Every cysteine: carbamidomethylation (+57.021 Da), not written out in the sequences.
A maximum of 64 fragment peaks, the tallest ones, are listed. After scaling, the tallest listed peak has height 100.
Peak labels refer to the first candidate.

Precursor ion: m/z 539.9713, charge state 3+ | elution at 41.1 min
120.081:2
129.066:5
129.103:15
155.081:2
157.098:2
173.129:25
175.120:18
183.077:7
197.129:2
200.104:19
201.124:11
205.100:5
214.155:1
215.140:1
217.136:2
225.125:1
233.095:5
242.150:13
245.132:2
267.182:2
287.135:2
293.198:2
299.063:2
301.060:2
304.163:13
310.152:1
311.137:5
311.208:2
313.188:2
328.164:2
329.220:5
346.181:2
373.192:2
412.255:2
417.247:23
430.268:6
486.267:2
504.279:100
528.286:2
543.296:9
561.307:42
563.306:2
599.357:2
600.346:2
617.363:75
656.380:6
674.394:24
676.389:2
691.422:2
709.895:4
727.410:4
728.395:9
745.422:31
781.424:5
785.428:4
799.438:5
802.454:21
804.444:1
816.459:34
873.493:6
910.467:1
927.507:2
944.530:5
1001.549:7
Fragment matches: y(4) (504.279), y(5) (617.363), b(5) (561.307), y(7) (816.459), y(6) (745.422), internal-TV-CO (173.129), b(6) (674.394), y(3) (417.247), b(7) (802.454), internal-QA (200.104), y(1) (175.120), internal-LQ (242.150), y(2) (304.163), internal-TV (201.124), y(6)-NH3 (728.395), b(5)-H2O (543.296), b(9) (1001.549), b(6)-H2O (656.380), b(8) (873.493), b(4) (430.268), b(3) (329.220), internal-TM (233.095), internal-TM-CO (205.100), y(7)-NH3 (799.438), y(6)-H2O (727.410), b(7)-NH3 (785.428), b(4)-H2O (412.255), internal-MLQ (373.192), y(4)-H2O (486.267), y(5)-H2O (599.357), internal-QAQ (328.164), y(2)-NH3 (287.135), internal-ML-CO (217.136), internal-LQA (313.188), internal-ML (245.132), internal-TML (346.181), b(3)-H2O (311.208), internal-LQ-CO (214.155)
Proposed peptide: KTVTMLQAQLSLER
Assignment confidence: firm
Modified residues: none | Mass error: +0.1 ppm | Intensity explained: 87% | Cleavages seen: 11 of 13 | Precursor neutral mass: 1616.892 Da

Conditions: The sample is from Homo sapiens. Proteins were subjected to digestion with trypsin. Which fragmentation method? HCD.